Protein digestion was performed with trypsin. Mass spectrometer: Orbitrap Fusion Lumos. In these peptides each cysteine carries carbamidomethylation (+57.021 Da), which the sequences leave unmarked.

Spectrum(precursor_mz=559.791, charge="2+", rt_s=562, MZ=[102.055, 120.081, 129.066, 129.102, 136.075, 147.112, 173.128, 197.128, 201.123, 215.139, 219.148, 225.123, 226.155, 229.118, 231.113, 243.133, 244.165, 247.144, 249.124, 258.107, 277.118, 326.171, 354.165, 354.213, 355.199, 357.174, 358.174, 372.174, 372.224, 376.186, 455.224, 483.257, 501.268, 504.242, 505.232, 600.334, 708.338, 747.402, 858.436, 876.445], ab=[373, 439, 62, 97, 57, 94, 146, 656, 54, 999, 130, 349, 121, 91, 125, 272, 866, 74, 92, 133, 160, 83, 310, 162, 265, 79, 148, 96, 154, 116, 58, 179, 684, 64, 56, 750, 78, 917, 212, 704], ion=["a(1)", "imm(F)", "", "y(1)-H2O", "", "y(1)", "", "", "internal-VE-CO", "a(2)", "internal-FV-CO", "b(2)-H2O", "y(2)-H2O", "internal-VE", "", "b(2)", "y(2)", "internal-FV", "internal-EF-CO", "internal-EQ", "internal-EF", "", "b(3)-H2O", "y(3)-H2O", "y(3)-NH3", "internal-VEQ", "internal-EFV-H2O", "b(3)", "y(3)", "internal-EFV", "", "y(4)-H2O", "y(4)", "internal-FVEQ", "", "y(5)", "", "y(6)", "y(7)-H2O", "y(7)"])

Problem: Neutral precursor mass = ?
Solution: The value is 1117.567 Da, the product of (m/z − 1.00728) and 2.

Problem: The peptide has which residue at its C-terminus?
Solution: Lysine [K].

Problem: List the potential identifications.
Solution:
1) ELEFVEQPK - 99%

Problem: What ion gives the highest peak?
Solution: It is a(2) at m/z 215.139: the first 2 residues (EL), charge 1+, minus CO.

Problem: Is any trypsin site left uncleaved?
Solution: None.